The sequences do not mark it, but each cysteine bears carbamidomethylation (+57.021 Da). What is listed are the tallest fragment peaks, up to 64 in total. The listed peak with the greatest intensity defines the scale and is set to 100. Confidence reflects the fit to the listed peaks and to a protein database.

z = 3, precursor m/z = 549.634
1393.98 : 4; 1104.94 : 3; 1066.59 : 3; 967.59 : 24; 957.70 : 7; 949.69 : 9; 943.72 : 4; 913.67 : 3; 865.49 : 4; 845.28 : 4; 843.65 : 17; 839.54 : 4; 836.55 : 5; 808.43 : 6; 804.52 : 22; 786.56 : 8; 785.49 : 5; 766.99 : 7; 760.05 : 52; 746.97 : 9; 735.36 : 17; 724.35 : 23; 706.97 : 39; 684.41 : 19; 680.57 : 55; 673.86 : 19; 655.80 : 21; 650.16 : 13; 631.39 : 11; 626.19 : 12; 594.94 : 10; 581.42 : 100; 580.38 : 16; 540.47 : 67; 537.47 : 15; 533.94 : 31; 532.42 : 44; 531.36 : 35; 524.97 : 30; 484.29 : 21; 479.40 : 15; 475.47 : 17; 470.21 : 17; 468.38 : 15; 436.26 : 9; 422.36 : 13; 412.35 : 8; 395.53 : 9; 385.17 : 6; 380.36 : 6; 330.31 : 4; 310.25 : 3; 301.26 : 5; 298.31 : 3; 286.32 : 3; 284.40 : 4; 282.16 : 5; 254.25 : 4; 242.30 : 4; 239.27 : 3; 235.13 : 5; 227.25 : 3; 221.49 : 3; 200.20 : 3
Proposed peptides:
#1 GAATELFNYVIDVVK(+8)	0.99
Modifications: a heavy SILAC label on K15; Elemental formula: C70[13C]6H119N15[15N]2O23; Calculated mass: 1645.8807 Da; Intensity explained: 52%; Protein match: Acetyltransferase, GNAT family protein (NWMN_1331, A0A0H3KGF0); Protein positions: 100-114; Taxon: Staphylococcus aureus; Order not fixed by the main ion series: G1-A2, E5-F7, D12-V13
Peak labels: {"y2": 254.25, "y4": 468.38, "y5": 581.42, "y6": 680.57, "y7": 843.65, "y7(2+)": 422.36, "y8": 957.70, "y8(2+)": 479.40, "y11(2+)": 673.86, "y12(2+)": 724.35, "y13(2+)": 760.05, "b3": 200.20, "b4": 301.26, "b8": 804.52, "b9": 967.59, "b9(2+)": 484.29, "b10": 1066.59, "b10(2+)": 533.94, "b14(2+)": 746.97, "b5-H2O": 412.35, "b9-H2O(2+)": 475.47, "b10-H2O(2+)": 524.97, "y14-H2O(2+) or b8-H2O": 786.56}

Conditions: This one is from Staphylococcus aureus subsp. aureus str. Newman. Protease: trypsin. Fragment m/z values are accurate only to about 0.5.